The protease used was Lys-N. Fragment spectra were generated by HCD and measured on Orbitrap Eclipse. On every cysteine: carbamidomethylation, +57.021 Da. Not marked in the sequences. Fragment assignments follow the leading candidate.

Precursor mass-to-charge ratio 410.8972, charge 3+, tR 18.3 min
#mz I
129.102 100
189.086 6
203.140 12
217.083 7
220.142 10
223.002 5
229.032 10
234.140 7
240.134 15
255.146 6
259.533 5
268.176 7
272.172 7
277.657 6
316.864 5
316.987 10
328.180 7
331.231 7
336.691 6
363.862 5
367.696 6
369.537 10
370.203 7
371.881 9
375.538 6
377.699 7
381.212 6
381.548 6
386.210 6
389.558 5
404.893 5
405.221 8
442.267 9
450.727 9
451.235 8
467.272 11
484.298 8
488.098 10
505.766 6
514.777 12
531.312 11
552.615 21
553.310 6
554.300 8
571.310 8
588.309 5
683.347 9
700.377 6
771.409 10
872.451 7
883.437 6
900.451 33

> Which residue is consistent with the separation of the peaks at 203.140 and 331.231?
The gap comes to 128.091. The residue that fits is lysine (K), residue mass 128.095.

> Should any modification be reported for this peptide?
No, there is none to report.

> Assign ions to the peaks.
203.140 y2+ +LA | 331.231 y3+ +K | 531.312 y5+ +AE | 484.298 b4+ | 700.377 b6+ +SE | 771.409 b7+ +A | 386.210 b7++ | 900.451 b8+ +E | 450.727 b8++ | 514.777 b9++ +K | 571.310 b10++ +L | 442.267 y4-H2O+ | 268.176 b2-NH3+ | 467.272 b4-NH3+ | 234.140 b4-NH3++ | 553.310 b5-H2O+ | 554.300 b5-NH3+ | 277.657 b5-NH3++ | 683.347 b6-NH3+ | 377.699 b7-NH3++ | 883.437 b8-NH3+ | 505.766 b9-H2O++ | 872.451 a8+ | 404.893 prec-H2O+++ | 405.221 prec-NH3+++ | 189.086 internal SE-CO | 217.083 internal SE

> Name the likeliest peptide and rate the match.
KRAQSEAEKLA [99%]

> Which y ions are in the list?
y2, y3 and y5.

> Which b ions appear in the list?
b4, b6, b7, b8, b9 and b10.

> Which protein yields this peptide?
Moesin (MSN, P26038), residues 380 to 390.